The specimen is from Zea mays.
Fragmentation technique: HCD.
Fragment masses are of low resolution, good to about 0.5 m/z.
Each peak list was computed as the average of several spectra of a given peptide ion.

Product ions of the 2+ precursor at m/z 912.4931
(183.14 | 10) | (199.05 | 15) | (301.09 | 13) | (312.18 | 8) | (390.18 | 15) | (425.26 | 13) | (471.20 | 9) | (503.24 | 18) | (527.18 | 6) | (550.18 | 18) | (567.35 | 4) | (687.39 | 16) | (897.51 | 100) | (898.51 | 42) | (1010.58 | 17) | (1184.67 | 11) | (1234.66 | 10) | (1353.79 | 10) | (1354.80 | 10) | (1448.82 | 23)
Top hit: FVEPDPELPLALLDQK
Estimated confidence: 90%
Chemical formula: C85H134N18O26; Theoretical neutral mass: 1822.9717 Da; Intensity explained: 63%; Cleavages seen: 6 of 15; Order not shown by the fragments: F1-E3, P4-E7, P9-L10, A11-L12, D14-K16
Fragment annotation:
(183.14 | 10) "unknown" | (199.05 | 15) "unknown" | (301.09 | 13) "unknown" | (312.18 | 8) "unknown" | (390.18 | 15) "y3" | (425.26 | 13) "unknown" | (471.20 | 9) "unknown" | (503.24 | 18) "y4" | (527.18 | 6) "unknown" | (550.18 | 18) "unknown" | (567.35 | 4) "unknown" | (687.39 | 16) "y6" | (897.51 | 100) "y8" | (898.51 | 42) "y8 13C" | (1010.58 | 17) "y9" | (1184.67 | 11) "unknown" | (1234.66 | 10) "unknown" | (1353.79 | 10) "unknown" | (1354.80 | 10) "unknown" | (1448.82 | 23) "y13"